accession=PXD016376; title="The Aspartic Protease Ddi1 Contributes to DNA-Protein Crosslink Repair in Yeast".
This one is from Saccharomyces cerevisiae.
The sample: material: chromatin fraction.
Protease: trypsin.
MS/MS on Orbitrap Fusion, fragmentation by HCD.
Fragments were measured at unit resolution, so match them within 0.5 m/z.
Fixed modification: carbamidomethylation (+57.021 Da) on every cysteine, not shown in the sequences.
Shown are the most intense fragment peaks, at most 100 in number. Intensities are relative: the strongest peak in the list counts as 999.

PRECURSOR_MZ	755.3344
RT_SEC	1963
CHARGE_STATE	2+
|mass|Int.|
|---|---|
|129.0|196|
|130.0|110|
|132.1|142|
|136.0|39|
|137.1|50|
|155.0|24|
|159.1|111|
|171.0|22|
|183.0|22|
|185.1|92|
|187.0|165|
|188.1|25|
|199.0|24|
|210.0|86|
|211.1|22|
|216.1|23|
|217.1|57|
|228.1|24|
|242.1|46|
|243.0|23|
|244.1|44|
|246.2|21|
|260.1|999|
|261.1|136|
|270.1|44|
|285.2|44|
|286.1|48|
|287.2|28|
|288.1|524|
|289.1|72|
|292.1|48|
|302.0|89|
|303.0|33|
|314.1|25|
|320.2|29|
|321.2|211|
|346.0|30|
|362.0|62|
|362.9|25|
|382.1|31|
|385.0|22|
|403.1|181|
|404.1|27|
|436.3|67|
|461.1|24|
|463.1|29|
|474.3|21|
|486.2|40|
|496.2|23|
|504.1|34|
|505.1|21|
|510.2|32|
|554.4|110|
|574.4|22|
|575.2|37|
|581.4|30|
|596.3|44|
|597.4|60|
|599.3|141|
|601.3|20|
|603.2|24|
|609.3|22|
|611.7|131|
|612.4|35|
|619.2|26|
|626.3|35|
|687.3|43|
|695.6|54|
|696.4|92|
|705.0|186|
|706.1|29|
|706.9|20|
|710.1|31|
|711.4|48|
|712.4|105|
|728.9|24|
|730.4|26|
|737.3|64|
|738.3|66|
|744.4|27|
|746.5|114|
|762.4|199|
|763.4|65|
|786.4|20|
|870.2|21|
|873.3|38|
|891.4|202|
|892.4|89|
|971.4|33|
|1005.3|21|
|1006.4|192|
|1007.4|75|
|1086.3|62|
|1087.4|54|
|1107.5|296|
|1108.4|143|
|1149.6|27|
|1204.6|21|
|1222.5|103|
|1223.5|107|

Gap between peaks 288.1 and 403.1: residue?
Here the gap is 115.0, a match for aspartate (D) with its residue mass of 115.0.

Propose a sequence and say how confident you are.
TWDTDEYYDR[Label:13C(6)15N(4)]K[Label:13C(6)15N(2)]
Estimated probability: 99%

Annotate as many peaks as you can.
136.0: imm(Y), 137.1: y1-18, 155.0: y1, 159.1: imm(W), 260.1: a2, 270.1: b2-18, 288.1: b2, 321.2: y2, 385.0: b3-18, 403.1: b3, 404.1: b3 M+1, 436.3: y3, 486.2: b4-18, 504.1: b4, 554.4: y8(2+), 581.4: y4-18, 599.3: y4, 611.7: y9(2+), 619.2: b5, 705.0: y10(2+), 744.4: y5-18, 746.5: p-18(2+), 762.4: y5, 763.4: y5 M+1, 873.3: y6-18, 891.4: y6, 892.4: y6 M+1, 1006.4: y7, 1007.4: y7 M+1, 1107.5: y8, 1108.4: y8 M+1, 1204.6: y9-18, 1222.5: y9

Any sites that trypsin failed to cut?
No, none.

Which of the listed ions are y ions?
y1, y2, y3, y4, y5, y6, y7, y8, y9 and y10.

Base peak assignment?
The signal at m/z 260.1 corresponds to a2, namely the first 2 residues (TW), charge 1+, minus CO.

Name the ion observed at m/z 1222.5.
Peak m/z 1222.5 -> y9: the last 9 residues (DTDEYYDRK), charge 1+.